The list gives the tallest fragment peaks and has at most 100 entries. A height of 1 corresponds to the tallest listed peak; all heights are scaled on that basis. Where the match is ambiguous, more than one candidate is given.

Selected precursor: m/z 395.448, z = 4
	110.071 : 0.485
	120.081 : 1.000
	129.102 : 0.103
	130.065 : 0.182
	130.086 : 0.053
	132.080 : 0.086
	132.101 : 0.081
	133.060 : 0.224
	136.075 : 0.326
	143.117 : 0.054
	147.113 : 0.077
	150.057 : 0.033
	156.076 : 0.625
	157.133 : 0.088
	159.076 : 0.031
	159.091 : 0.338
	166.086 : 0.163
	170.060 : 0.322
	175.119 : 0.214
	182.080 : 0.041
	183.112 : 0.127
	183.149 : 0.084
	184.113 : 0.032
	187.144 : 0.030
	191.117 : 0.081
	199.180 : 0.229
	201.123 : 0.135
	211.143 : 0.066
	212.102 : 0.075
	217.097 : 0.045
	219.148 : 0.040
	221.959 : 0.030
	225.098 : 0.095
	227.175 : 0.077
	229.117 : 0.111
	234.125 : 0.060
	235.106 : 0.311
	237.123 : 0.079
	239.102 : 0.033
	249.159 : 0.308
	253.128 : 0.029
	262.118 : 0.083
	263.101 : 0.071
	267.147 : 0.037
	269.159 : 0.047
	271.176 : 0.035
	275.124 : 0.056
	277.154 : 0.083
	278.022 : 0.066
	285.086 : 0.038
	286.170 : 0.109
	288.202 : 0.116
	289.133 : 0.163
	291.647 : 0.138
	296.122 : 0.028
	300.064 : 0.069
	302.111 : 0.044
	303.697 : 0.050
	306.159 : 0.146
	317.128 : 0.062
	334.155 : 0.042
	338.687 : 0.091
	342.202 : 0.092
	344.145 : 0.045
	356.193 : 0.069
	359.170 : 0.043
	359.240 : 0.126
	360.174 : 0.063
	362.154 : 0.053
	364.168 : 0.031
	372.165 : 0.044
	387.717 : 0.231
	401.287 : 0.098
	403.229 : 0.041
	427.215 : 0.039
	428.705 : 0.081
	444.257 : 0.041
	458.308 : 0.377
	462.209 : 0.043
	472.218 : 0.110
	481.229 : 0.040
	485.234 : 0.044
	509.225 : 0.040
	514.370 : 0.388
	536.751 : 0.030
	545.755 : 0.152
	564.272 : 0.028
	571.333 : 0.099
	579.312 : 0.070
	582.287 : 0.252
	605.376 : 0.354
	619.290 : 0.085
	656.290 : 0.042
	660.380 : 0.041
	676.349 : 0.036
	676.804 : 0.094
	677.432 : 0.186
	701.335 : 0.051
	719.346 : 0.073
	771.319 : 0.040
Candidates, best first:
1) ILDFFSHHPESLH (0.99)
Calculated monoisotopic mass: 1577.7627 Da
Share of listed intensity explained: 34%
Cleavages seen: 11 of 12
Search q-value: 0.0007
Identified fragments: 156.076 -> y1, 269.159 -> y2, 356.193 -> y3, 485.234 -> y4, 582.287 -> y5, 291.647 -> y5++, 719.346 -> y6, 360.174 -> y6++, 428.705 -> y7++, 472.218 -> y8++, 545.755 -> y9++, 619.290 -> y10++, 676.804 -> y11++, 227.175 -> b2, 342.202 -> b3, 564.272 -> y5-H2O, 701.335 -> y6-H2O, 536.751 -> y9-H2O++, 199.180 -> a2, 344.145 -> int SHH-H2O, 362.154 -> int SHH, 372.165 -> int FSH, 427.215 -> int PESL, 509.225 -> int FSHH, 110.071 -> H immonium, 120.081 -> F immonium

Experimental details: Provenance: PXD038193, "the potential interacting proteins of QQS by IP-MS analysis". Sample from Arabidopsis thaliana. Experimental condition: material: anthers; time: flower stage 12-15; genotype: QQS overexpression (35S:QQS-Flag); extract: anti-FLAG immunoprecipitation. The sample was digested using trypsin. The spectra come from LTQ, and fragmentation was by HCD.